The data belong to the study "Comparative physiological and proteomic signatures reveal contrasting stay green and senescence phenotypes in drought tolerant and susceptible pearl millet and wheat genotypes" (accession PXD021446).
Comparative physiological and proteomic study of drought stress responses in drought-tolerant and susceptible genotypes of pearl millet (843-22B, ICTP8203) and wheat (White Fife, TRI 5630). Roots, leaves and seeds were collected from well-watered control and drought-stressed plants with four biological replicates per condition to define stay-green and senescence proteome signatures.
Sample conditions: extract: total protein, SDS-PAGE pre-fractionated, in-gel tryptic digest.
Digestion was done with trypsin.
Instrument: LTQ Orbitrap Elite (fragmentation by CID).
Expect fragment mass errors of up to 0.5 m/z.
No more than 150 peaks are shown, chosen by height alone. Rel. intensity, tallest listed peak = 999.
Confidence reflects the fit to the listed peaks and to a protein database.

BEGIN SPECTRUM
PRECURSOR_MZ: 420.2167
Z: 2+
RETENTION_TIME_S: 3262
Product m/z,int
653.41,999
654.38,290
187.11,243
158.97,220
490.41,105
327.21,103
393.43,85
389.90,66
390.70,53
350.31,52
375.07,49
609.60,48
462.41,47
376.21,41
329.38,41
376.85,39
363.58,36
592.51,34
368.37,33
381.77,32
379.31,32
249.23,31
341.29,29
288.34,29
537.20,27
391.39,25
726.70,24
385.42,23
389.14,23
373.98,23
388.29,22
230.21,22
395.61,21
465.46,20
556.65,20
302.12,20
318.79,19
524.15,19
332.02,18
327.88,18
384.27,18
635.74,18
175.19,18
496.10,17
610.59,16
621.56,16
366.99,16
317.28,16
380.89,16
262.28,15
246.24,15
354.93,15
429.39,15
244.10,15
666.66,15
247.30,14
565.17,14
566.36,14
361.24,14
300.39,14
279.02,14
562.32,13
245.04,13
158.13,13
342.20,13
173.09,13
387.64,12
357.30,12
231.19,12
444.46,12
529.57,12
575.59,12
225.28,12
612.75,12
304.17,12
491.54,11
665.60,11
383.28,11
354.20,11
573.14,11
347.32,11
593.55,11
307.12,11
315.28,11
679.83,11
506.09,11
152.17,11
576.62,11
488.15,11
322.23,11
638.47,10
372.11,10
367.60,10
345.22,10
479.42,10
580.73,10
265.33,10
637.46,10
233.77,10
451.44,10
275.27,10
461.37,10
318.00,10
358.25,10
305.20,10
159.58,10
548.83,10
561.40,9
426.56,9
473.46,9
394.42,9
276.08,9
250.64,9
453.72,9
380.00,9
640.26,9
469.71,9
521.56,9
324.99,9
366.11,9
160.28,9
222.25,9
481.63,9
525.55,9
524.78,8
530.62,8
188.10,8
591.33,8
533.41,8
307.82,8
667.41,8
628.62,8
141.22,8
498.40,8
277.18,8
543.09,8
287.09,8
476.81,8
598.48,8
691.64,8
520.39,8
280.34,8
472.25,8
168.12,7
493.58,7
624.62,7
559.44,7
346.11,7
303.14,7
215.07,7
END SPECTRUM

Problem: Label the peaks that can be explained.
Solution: 490.41 [y4], 653.41 [y5 +Y], 327.21 [y5^2], 376.85 [y6^2 +V], 187.11 [b2 +SV], 350.31 [b3 +Y], 465.46 [b4 +D], 158.97 [a2], 491.54 [y4 isotope], 654.38 [y5 isotope]

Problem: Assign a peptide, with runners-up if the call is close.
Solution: SVYDTVR (99%)

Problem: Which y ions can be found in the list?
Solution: y4, y5 and y6.

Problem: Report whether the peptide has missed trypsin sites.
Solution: Zero.

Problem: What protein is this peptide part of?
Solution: alanine--glyoxylate transaminase (LOC123098594, A0A3B6JMH8, Triticum aestivum), residues 278 to 284; the same sequence is also encoded elsewhere (other genes: 3).

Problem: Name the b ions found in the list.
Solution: b2, b3 and b4.